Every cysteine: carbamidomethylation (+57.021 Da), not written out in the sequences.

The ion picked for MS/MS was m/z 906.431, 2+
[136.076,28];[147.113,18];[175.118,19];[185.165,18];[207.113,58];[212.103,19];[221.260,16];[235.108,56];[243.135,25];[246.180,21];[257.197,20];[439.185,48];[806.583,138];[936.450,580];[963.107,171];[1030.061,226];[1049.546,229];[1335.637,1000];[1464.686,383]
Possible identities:
* AYLEGNDIFQEQAASR [0.90]
PTMs: none
Theoretical neutral mass: 1810.8486 Da
Bonds covered: 6 of 15
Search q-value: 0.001
Source protein: Protein phosphatase (CHLRE_06g257850v5, A0A2K3DMI8)
Location: 123-138
Species: Chlamydomonas reinhardtii
Measured neutral mass: 1810.847 Da
Stretches of unproven order: A1-Y2, G5-D7, F9-S15
Fragment matches:
ion	m/z
immonium Y	136.076
y1	175.118
a2	207.113
b2	235.108
internal LE	243.135
y8	936.450
y9	1049.546
y12	1335.637
y13	1464.686

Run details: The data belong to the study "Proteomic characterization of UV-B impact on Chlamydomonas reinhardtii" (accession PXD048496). Source organism: Chlamydomonas reinhardtii. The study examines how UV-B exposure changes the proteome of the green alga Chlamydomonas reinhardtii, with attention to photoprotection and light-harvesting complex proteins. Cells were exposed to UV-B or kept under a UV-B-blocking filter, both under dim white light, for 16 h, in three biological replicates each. Conditions of this sample: material: cells, membrane-enriched pellet; treatment: control (UV-B blocked); time: 16 h; medium: High Salt Medium. Protease for the digest: trypsin. Measurements were performed with Q Exactive HF as the instrument.